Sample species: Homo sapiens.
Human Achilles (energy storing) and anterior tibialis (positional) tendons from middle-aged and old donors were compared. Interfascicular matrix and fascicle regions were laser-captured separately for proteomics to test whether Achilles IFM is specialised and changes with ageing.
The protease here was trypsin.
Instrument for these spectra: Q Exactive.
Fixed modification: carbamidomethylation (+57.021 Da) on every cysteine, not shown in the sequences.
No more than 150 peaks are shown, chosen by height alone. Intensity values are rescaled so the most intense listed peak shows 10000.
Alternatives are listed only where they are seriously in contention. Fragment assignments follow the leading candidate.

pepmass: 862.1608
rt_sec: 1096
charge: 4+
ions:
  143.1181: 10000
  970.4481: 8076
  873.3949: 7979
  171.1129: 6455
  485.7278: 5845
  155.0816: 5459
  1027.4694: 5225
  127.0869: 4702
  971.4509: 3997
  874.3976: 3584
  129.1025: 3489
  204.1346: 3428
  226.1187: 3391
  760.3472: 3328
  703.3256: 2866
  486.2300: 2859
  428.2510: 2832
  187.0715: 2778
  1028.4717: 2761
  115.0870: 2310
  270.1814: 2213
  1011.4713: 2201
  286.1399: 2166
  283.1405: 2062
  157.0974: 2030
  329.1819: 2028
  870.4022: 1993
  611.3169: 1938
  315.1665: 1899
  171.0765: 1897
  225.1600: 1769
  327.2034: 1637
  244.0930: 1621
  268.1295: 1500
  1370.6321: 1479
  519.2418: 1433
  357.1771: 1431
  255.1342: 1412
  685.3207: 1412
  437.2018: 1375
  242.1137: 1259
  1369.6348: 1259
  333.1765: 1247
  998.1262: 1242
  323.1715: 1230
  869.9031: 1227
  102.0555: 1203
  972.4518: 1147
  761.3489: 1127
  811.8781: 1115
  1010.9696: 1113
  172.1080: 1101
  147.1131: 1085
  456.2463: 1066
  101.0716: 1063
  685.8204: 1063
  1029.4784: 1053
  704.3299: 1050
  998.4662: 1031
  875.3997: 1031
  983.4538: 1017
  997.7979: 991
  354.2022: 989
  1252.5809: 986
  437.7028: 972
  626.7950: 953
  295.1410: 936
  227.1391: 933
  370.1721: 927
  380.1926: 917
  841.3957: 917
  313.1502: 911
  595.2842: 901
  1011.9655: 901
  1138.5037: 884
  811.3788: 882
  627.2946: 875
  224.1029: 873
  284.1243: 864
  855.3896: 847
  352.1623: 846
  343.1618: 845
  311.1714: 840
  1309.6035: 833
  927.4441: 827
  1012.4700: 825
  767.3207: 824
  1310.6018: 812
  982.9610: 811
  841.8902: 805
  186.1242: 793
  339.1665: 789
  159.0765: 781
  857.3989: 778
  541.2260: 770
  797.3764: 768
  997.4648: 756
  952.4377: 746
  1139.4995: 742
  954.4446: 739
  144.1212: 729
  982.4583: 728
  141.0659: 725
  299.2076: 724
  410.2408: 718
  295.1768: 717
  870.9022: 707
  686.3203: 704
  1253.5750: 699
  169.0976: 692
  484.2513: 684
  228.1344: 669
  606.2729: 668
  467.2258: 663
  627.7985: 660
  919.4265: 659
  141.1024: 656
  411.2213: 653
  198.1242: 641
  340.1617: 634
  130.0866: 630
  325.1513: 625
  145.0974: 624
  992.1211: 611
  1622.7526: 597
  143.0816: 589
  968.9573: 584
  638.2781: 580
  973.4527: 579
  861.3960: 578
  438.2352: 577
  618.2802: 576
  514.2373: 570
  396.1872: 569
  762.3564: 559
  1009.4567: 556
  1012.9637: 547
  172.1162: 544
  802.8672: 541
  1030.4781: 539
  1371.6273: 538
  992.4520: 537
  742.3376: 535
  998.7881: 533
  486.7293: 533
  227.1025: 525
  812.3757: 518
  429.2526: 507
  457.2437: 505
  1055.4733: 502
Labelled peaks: -
Suggested sequence: no confident match